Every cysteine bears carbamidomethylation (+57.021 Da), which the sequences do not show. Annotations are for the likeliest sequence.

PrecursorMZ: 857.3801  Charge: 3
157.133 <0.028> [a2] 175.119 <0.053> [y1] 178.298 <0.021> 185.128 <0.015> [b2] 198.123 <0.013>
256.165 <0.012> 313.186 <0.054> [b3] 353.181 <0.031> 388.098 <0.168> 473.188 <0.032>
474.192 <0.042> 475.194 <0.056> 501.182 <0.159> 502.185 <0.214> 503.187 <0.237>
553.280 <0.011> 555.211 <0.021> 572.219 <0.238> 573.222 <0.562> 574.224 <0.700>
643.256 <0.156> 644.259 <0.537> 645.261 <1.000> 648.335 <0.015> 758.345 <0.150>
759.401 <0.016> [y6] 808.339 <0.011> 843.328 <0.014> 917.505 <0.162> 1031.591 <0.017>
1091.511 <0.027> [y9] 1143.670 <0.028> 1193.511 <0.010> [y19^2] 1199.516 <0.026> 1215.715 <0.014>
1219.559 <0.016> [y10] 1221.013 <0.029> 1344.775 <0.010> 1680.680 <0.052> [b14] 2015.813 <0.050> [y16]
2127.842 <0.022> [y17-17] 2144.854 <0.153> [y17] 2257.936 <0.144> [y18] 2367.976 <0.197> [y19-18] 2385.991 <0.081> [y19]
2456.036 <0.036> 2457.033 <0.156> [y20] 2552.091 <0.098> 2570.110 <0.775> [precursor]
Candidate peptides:
1. IAQLEEELEEEQSNMELLNDR with a calcium ion in place of two protons (+37.947 Da) (unlocalised), 0.90
Neutral mass: 2569.118 Da

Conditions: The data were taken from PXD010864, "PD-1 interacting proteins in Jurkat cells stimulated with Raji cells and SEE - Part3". Species: Homo sapiens. Conditions of this sample: strain: Jurkat T cells with Raji B cells; material: cell lysate; extract: Strep-Tactin affinity purification of PD-1 complexes. Proteins were proteolysed with trypsin. Mass spectrometer used: Orbitrap Fusion Lumos. Fragment m/z values are singly charged equivalents where a charge could be assigned, and as recorded otherwise.